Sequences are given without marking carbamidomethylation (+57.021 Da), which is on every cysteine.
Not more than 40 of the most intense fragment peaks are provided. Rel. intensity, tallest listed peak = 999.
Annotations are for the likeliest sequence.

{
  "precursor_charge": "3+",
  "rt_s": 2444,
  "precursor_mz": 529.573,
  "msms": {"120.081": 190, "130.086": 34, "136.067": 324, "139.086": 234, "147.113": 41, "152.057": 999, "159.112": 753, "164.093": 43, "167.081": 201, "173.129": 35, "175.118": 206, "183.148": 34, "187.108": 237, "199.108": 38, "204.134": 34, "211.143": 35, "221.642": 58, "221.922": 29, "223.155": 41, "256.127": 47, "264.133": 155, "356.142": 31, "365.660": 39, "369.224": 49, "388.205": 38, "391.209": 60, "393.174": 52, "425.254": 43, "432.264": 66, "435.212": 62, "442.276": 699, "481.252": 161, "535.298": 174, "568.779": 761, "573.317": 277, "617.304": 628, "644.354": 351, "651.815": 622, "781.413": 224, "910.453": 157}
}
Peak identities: 159.112 = a2, 175.118 = y1, 183.148 = int PI-CO, 187.108 = b2, 211.143 = int PI, 221.642 = y4^2, 256.127 = b3-H3PO4, 391.209 = y7^2, 425.254 = y4-NH3, 442.276 = y4, 568.779 = y10^2, 573.317 = y5, 617.304 = y11^2, 644.354 = y6, 651.815 = y12-H3PO4^2, 781.413 = y7, 910.453 = y8
Proposed peptide: SVS[Phospho]PPEEHAMPIGR (very strong)
Mods: phosphorylation on S3; Molecular formula: C64H104N19O24PS; Theoretical neutral mass: 1585.6960 Da; Bond coverage: 9 of 13; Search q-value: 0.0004; Organism: Homo sapiens; Order not shown by the fragments: S1-V2, P5-E6, P11-G13

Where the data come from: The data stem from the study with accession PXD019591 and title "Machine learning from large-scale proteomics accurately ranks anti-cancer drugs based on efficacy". Sample source (organism): Homo sapiens. Cleavage enzyme: trypsin. The mass spectrometer was Q Exactive Plus.